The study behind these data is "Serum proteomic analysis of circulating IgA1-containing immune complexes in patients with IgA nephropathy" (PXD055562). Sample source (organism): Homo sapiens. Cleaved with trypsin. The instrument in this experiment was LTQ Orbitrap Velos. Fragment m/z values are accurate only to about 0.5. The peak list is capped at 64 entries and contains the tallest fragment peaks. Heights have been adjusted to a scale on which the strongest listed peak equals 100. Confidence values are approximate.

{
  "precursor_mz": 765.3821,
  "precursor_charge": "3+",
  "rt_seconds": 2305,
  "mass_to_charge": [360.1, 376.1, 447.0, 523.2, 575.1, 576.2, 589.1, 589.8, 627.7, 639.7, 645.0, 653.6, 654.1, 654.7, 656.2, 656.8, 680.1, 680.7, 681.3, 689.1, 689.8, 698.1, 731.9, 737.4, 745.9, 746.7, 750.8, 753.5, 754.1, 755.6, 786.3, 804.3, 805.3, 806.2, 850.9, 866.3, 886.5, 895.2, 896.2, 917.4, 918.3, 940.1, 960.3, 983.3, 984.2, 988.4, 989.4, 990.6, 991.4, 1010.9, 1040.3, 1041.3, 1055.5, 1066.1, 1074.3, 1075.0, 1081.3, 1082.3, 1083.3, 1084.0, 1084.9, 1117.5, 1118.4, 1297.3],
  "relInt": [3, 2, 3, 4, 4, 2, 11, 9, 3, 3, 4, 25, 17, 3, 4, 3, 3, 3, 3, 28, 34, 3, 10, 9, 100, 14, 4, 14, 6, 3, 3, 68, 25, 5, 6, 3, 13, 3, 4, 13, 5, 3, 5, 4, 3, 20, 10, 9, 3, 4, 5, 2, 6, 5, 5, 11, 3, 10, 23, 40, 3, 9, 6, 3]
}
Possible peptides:
  KGETFSCMVGHEALPLAFTQK | 99%
Monoisotopic mass: 2293.1235 Da
Intensity explained: 58%
Bonds covered: 10 of 20
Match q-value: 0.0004
Observed mass: 2293.124 Da
Order not shown by the fragments: G2-V9, P15-L16, T19-K21
Marked peaks:
376.1: y3
523.2: y4
589.1: b11²⁺
627.7: y11²⁺
653.6: b12²⁺
656.2: y12²⁺
689.1: b13²⁺
745.9: b14²⁺
786.3: y7-H2O
804.3: y7
805.3: y7 isotope
850.9: b16²⁺
886.5: b17²⁺
917.4: y8
918.3: y8 isotope
983.3: b9
984.2: b9 isotope
988.4: y9
989.4: y9 isotope
1040.3: b10
1041.3: b10 isotope
1083.3: y20²⁺
1117.5: y10
1118.4: y10 isotope